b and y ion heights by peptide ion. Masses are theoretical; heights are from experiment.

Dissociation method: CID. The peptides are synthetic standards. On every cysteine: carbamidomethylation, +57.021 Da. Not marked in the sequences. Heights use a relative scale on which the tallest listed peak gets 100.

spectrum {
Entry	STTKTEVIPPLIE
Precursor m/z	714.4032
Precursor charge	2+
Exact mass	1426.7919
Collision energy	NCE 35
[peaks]
261.145 -> I=1 y2;
471.281 -> I=1 y4;
568.334 -> I=100 y5;
569.840 -> I=26 y10^2;
584.335 -> I=6 b11^2;
620.363 -> I=2 y11^2;
640.877 -> I=30 b12^2;
648.320 -> I=2 b6;
670.887 -> I=1 y12^2;
681.418 -> I=6 y6;
747.388 -> I=4 b7;
860.472 -> I=100 b8;
909.529 -> I=1 y8;
957.525 -> I=2 b9;
1054.578 -> I=2 b10;
1167.662 -> I=4 b11
}

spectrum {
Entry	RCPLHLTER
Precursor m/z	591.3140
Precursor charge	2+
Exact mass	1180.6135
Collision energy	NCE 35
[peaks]
175.119 -> I=15 y1;
304.162 -> I=5 y2;
317.139 -> I=12 b2;
332.671 -> I=18 b5^2;
389.213 -> I=12 b6^2;
405.209 -> I=8 y3;
433.248 -> I=10 y7^2;
439.737 -> I=15 b7^2;
504.258 -> I=32 b8^2;
513.263 -> I=18 y8^2;
518.293 -> I=18 y4;
527.276 -> I=50 b4;
655.352 -> I=12 y5;
664.335 -> I=32 b5;
768.436 -> I=5 y6;
777.419 -> I=27 b6;
865.489 -> I=100 y7;
878.466 -> I=12 b7;
1007.509 -> I=75 b8;
1025.520 -> I=65 y8
}

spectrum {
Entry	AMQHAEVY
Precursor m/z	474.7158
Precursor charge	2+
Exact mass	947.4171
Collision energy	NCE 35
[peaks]
182.081 -> I=45 y1;
203.085 -> I=1 b2;
281.150 -> I=19 y2;
384.179 -> I=14 b7^2;
539.240 -> I=2 b5;
668.282 -> I=28 b6;
746.347 -> I=5 y6;
767.350 -> I=100 b7
}

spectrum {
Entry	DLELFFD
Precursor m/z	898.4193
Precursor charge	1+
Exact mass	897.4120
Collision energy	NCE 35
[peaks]
358.161 -> I=6 b3;
428.182 -> I=2 y3;
471.245 -> I=17 b4;
541.266 -> I=5 y4;
618.313 -> I=66 b5;
670.308 -> I=4 y5;
765.382 -> I=100 b6
}

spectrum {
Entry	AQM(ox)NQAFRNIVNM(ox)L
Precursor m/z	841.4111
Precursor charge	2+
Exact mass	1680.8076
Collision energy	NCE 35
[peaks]
279.137 -> I=8 y2;
347.138 -> I=2 b3;
393.180 -> I=39 y3;
461.181 -> I=2 b4;
492.249 -> I=16 y4;
511.776 -> I=3 y8^2;
539.248 -> I=5 b9^2;
589.240 -> I=5 b5;
595.790 -> I=6 b10^2;
605.333 -> I=6 y5;
611.324 -> I=1 y10^2;
645.325 -> I=7 b11^2;
660.277 -> I=6 b6;
668.346 -> I=1 y11^2;
702.346 -> I=22 b12^2;
719.376 -> I=14 y6;
741.863 -> I=12 y12^2;
775.864 -> I=99 b13^2;
805.893 -> I=3 y13^2;
807.345 -> I=9 b7;
875.477 -> I=23 y7;
963.447 -> I=14 b8;
1022.545 -> I=17 y8;
1077.489 -> I=13 b9;
1093.582 -> I=14 y9;
1190.573 -> I=57 b10;
1221.641 -> I=2 y10;
1289.642 -> I=100 b11;
1335.684 -> I=4 y11;
1403.685 -> I=19 b12
}

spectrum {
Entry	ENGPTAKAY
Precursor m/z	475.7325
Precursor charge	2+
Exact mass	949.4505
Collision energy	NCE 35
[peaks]
182.081 -> I=69 y1;
253.118 -> I=31 y2;
301.114 -> I=6 b3;
325.679 -> I=25 y6^2;
354.190 -> I=6 y7^2;
381.213 -> I=62 y3;
385.196 -> I=100 b8^2;
398.167 -> I=6 b4;
411.211 -> I=19 y8^2;
452.250 -> I=81 y4;
553.298 -> I=19 y5;
650.351 -> I=12 y6;
698.347 -> I=12 b7;
707.372 -> I=12 y7;
769.384 -> I=19 b8;
821.415 -> I=6 y8
}

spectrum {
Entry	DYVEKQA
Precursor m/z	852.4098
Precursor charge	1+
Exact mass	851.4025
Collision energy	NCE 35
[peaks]
279.098 -> I=9 b2;
346.208 -> I=10 y3;
378.166 -> I=21 b3;
475.251 -> I=6 y4;
507.209 -> I=36 b4;
574.320 -> I=6 y5;
635.304 -> I=20 b5;
737.383 -> I=24 y6;
763.362 -> I=100 b6
}

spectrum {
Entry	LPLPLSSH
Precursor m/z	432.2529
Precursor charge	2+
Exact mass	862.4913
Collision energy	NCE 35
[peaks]
156.077 -> I=3 y1;
211.144 -> I=39 b2;
243.109 -> I=2 y2;
270.642 -> I=7 y5^2;
324.228 -> I=37 b3;
327.184 -> I=31 y6^2;
330.141 -> I=4 y3;
375.711 -> I=86 y7^2;
421.281 -> I=2 b4;
443.225 -> I=4 y4;
534.365 -> I=2 b5;
540.278 -> I=100 y5;
653.362 -> I=33 y6;
708.429 -> I=2 b7;
750.414 -> I=10 y7
}